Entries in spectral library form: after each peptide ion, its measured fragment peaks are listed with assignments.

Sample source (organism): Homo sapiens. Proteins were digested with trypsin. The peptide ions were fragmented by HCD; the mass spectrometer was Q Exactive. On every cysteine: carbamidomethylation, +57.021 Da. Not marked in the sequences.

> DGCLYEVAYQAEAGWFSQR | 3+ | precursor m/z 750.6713
155.08 ... 0.25
155.12 ... 0.08
159.09 ... 0.57 immonium W
169.10 ... 0.07
171.11 ... 0.21 internal VA
172.07 ... 0.12
173.09 ... 0.30 internal AE-CO
173.13 ... 0.21
175.12 ... 0.54 y1
181.10 ... 0.12
183.08 ... 0.08 internal AE-H2O
183.15 ... 0.07
187.07 ... 0.09
190.08 ... 0.31
199.11 ... 0.11
199.18 ... 0.09
200.14 ... 0.08
201.09 ... 0.29 internal AE
201.12 ... 0.33 internal EV-CO
207.11 ... 0.11 internal AY-CO
212.10 ... 0.09
216.10 ... 0.08 internal SQ
226.15 ... 0.09
228.13 ... 0.10
229.12 ... 0.11 internal EV
235.11 ... 0.23 internal AY
240.13 ... 0.07
242.08 ... 0.26
243.13 ... 0.11
249.16 ... 0.11 internal LY-CO
256.09 ... 0.08
256.13 ... 0.09
258.14 ... 0.19
272.17 ... 0.09
277.15 ... 0.09 internal LY
286.15 ... 0.07 y2-NH3
292.13 ... 0.49 internal YQ
293.11 ... 0.26 internal YE
303.18 ... 0.09 y2
305.09 ... 0.09 a3
325.19 ... 0.11
333.09 ... 0.74 b3
355.16 ... 0.28
363.17 ... 0.27 internal AYQ
390.21 ... 0.31 y3
392.18 ... 0.18 internal YEV
463.22 ... 0.08 internal YEVA
520.25 ... 0.08 y4-NH3
537.28 ... 0.78 y4
592.25 ... 0.19
720.27 ... 0.07 b6-H2O
723.36 ... 0.40 y5
738.28 ... 0.22 b6
780.38 ... 1.00 y6
851.42 ... 0.90 y7
909.37 ... 0.07
927.51 ... 0.09
980.46 ... 0.64 y8
1022.51 ... 0.08
1051.50 ... 0.66 y9
1053.52 ... 0.08
1162.52 ... 0.10 y10-NH3
1179.56 ... 0.29 y10
1413.67 ... 0.11 y12
Chance of being right: 0.99

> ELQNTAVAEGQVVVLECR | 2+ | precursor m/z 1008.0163
145.05 ... 0.04
147.08 ... 0.04
147.11 ... 0.06
158.09 ... 0.04 y1-NH3
159.09 ... 0.04
173.09 ... 0.04 internal TA
173.13 ... 0.07
175.12 ... 0.24 y1
175.13 ... 0.04
201.09 ... 0.07 internal AE
215.14 ... 0.05 a2
216.10 ... 0.21 internal NT
225.12 ... 0.07 b2-H2O
226.08 ... 0.07
237.90 ... 0.04
243.11 ... 0.19 internal QN
247.42 ... 0.05
260.20 ... 0.05
269.12 ... 0.04 internal NTA-H2O
283.18 ... 0.05
287.14 ... 0.05 internal NTA
301.13 ... 0.06
316.15 ... 0.28
334.17 ... 0.06
335.15 ... 0.33 y2
353.18 ... 0.07 b3-H2O
354.18 ... 0.04
371.19 ... 0.08 b3
386.54 ... 0.09
397.18 ... 0.04
398.17 ... 0.05
402.16 ... 0.04
415.22 ... 0.06
464.19 ... 0.10 y3
480.26 ... 0.05
482.23 ... 0.05
515.23 ... 0.04
550.26 ... 0.20
551.26 ... 0.05
568.27 ... 0.16 b5-H2O
577.27 ... 0.30 y4
586.29 ... 0.06 b5
594.30 ... 0.19
621.30 ... 0.07
622.29 ... 0.06
639.31 ... 0.06 b6-H2O
676.34 ... 0.27 y5
693.36 ... 0.04
702.40 ... 0.06
742.89 ... 0.05
775.42 ... 0.21 y6
874.49 ... 0.06 y7
913.43 ... 0.04
994.96 ... 0.05
1059.56 ... 0.47 y9
1188.60 ... 0.37 y10
1259.64 ... 1.00 y11
1358.71 ... 0.59 y12
1429.75 ... 0.43 y13
1530.80 ... 0.18 y14
1531.78 ... 0.08
1644.82 ... 0.07 y15
Chance of being right: 0.99

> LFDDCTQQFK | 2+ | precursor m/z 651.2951
101.07 ... 0.16 immonium Q
102.06 ... 0.16
110.07 ... 0.28
119.08 ... 0.04
120.08 ... 1.00 immonium F
129.07 ... 0.13
129.10 ... 0.39 y1-H2O
130.09 ... 0.13 y1-NH3
133.04 ... 0.08 immonium C(cam)
136.08 ... 0.49
141.07 ... 0.04
143.12 ... 0.05
147.11 ... 0.25 y1
157.13 ... 0.06
158.09 ... 0.06
159.09 ... 0.12
167.08 ... 0.05
169.13 ... 0.05
171.08 ... 0.08
173.13 ... 0.06
175.12 ... 0.30
183.11 ... 0.05
185.13 ... 0.04
189.09 ... 0.05
196.14 ... 0.16
197.13 ... 0.17
199.18 ... 0.05
200.14 ... 0.07
201.12 ... 0.12
212.10 ... 0.10
214.15 ... 0.29
215.14 ... 0.15
217.08 ... 0.08
224.14 ... 0.06
225.12 ... 0.06
228.13 ... 0.04
230.08 ... 0.05
230.11 ... 0.08
233.16 ... 0.46 a2
242.15 ... 0.07
243.13 ... 0.10
246.16 ... 0.16
261.16 ... 0.10 b2
294.18 ... 0.07 y2
304.16 ... 0.09
325.19 ... 0.06
326.17 ... 0.05
405.21 ... 0.07 y3-NH3
422.24 ... 0.06 y3
446.23 ... 0.07
559.32 ... 0.07
606.29 ... 0.05
641.86 ... 0.04
672.41 ... 0.08
743.44 ... 0.07
811.38 ... 0.07 y6
830.47 ... 0.17
831.47 ... 0.05
926.40 ... 0.08 y7
958.53 ... 0.09
971.44 ... 0.05
1041.43 ... 0.19 y8
1059.58 ... 0.26
1188.50 ... 0.05 y9
Chance of being right: 0.99

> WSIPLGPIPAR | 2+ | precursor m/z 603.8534
84.04 ... 0.06
84.08 ... 0.18
86.10 ... 1.00 immonium L/I
101.07 ... 0.05
102.06 ... 0.04
110.07 ... 0.12
120.08 ... 0.32
129.10 ... 0.29
130.06 ... 0.17
130.09 ... 0.08
133.04 ... 0.03
136.08 ... 0.25
143.12 ... 0.05
147.11 ... 0.11
159.09 ... 0.13 immonium W
169.13 ... 0.24
173.13 ... 0.03 internal SI-CO
175.12 ... 0.08 y1
183.15 ... 0.30 internal IP-CO
187.14 ... 0.03
197.13 ... 0.10
198.13 ... 0.03
199.18 ... 0.04
201.12 ... 0.05 internal SI
211.14 ... 0.16 internal IP
215.10 ... 0.03
215.14 ... 0.04
218.15 ... 0.04
219.15 ... 0.03
226.12 ... 0.03
235.11 ... 0.10
239.08 ... 0.04
246.12 ... 0.04 a2
254.15 ... 0.04
256.11 ... 0.20 b2-H2O
257.09 ... 0.04
263.10 ... 0.09
268.16 ... 0.05 internal PLG
274.12 ... 0.12 b2
282.14 ... 0.03
312.15 ... 0.13
326.18 ... 0.05 y3-NH3
332.19 ... 0.03
343.21 ... 0.06 y3
362.17 ... 0.06
369.19 ... 0.04 b3-H2O
410.75 ... 0.06 y8++
431.23 ... 0.04
459.22 ... 0.06
461.24 ... 0.04
478.30 ... 0.03 internal PLGPI
553.34 ... 0.07 y5
569.77 ... 0.03
576.26 ... 0.04
610.37 ... 0.23 y6
723.33 ... 0.06
723.45 ... 0.10 y7
820.50 ... 0.53 y8
851.42 ... 0.03
933.58 ... 0.03 y9
966.45 ... 0.04
1020.63 ... 0.03
1037.49 ... 0.03
1138.53 ... 0.07
Chance of being right: 0.99